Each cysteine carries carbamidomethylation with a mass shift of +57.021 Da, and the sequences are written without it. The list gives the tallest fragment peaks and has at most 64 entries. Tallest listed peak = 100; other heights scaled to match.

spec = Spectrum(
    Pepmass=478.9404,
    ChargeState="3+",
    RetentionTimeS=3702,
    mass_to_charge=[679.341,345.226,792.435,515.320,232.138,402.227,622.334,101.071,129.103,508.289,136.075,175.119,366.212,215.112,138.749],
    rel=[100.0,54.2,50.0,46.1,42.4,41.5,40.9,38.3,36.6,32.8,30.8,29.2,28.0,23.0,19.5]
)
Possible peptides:
#1 KATTIQLGNYIGR (prob. 99%)
PTMs: none | Calculated monoisotopic mass: 1433.7991 Da | Explained intensity: 80% | Organism: Streptococcus pneumoniae | Measured neutral mass: 1433.799 Da | Residues the ladder does not order: K1-I5
Peak annotations:
  679.341 y6
  345.226 y3
  792.435 y7
  515.320 b5
  232.138 y2
  622.334 y5
  101.071 immonium Q
  508.289 y4
  136.075 immonium Y
  175.119 y1
  215.112 y2-NH3

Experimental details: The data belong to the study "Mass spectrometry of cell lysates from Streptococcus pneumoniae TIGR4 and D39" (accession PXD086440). The study covers Streptococcus pneumoniae TIGR4 and Streptococcus pneumoniae D39. The protease used was trypsin. Instrument for these spectra: Q Exactive HF.